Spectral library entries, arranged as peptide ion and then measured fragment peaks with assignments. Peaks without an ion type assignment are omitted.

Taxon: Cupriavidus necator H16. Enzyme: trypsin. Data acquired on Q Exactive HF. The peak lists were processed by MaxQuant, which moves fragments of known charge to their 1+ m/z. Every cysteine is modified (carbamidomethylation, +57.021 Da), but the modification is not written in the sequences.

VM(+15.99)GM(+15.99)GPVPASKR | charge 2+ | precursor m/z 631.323
> 155.0811 6 <GP internal>
> 175.1189 53 <y1>
> 183.1127 36 <b2-CH4SO>
> 205.0638 14 <M(+15.99)G internal>
> 240.1356 10 <b3-CH4SO>
> 247.1115 31 <b2>
> 304.1320 37 <b3>
> 390.2457 12 <y3>
> 558.3361 100 <y5>
> 754.4578 37 <y7>
> 811.4792 73 <y8>
> 951.5360 44 <y10-CH4SO>
> 1015.5269 44 <y10>
Conf.: 99%